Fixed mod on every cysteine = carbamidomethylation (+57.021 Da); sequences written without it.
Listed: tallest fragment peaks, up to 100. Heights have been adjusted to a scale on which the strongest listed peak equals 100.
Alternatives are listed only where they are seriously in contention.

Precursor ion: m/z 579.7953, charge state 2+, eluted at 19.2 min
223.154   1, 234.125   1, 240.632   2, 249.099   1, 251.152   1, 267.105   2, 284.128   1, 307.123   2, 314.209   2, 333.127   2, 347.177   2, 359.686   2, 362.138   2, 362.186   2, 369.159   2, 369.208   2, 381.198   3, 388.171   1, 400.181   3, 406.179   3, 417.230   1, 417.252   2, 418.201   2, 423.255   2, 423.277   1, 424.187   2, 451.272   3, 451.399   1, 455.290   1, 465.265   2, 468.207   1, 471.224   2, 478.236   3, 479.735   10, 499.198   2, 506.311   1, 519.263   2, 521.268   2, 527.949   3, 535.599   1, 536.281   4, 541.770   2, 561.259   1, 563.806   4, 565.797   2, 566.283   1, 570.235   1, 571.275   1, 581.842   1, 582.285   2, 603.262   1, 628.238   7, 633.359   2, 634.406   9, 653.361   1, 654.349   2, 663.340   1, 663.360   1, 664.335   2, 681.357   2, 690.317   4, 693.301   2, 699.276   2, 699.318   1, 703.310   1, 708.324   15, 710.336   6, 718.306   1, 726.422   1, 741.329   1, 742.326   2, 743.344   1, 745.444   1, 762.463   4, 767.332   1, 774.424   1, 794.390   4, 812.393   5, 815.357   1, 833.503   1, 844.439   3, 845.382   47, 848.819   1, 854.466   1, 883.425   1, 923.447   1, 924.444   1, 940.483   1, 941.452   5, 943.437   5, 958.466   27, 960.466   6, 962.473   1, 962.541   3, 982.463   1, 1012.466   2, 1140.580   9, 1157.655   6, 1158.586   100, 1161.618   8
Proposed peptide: SLLHETMEAK 99%
Mods: none
Calculated mass: 1157.5751 Da
Error: +0.9 ppm
Cleavages seen: 8 of 9
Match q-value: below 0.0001
Taxon: Brucella abortus
Neutral mass: 1157.576 Da
Order not fixed by the main ion series: E5-T6
What each peak is:
478.236 y4
708.324 y6
845.382 y7
958.466 y8
479.735 y8++
536.281 y9++
314.209 b3
451.272 b4
681.357 b6
812.393 b7
941.452 b8
471.224 b8++
1012.466 b9
561.259 y5-H2O
690.317 y6-H2O
663.340 b6-H2O
794.390 b7-H2O
923.447 b8-H2O
653.361 a6
571.275 prec-NH3++
1158.586 prec
362.138 int ETM
499.198 int HETM

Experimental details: The sample was taken from Brucella abortus. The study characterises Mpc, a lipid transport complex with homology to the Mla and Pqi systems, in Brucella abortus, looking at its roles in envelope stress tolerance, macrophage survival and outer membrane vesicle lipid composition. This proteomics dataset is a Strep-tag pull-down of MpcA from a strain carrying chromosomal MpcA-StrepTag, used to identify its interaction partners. Sample conditions: material: cell lysate; extract: Strep-tag affinity pull-down of MpcA (MagStrep XT beads). Protease used: trypsin. Source instrument: timsTOF Pro.